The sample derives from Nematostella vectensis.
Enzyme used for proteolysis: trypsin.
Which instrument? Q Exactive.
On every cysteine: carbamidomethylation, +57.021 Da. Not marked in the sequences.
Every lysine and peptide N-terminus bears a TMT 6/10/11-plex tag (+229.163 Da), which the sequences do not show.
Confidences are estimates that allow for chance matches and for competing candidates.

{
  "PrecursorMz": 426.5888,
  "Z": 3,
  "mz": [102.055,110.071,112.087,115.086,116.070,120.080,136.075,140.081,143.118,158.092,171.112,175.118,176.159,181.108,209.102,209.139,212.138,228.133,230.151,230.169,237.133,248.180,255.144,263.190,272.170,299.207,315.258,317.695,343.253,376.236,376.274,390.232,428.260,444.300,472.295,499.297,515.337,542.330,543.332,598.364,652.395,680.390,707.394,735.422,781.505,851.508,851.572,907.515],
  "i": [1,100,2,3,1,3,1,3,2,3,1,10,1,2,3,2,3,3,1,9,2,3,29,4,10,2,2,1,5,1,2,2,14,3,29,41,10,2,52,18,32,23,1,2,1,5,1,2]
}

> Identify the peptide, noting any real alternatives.
LEAHVAGVPR (very high, 99%)

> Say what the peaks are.
imm. E = 102.055; imm. H = 110.071; imm. R-NH3 = 112.087; internal VA-CO = 143.118; y1-NH3 = 158.092; internal VA = 171.112; y1 = 175.118; internal AH-CO = 181.108; internal AH = 209.102; internal HV-CO = 209.139; internal VAG = 228.133; intact tag = 230.169; internal HV = 237.133; y2-NH3 = 255.144; y2 = 272.170; a1 = 315.258; b1 = 343.253; b5++ = 390.232; y4 = 428.260; a2 = 444.300; b2 = 472.295; y5 = 499.297; a3 = 515.337; b3 = 543.332; y6 = 598.364; a4 = 652.395; b4 = 680.390; y7 = 735.422; b7 = 907.515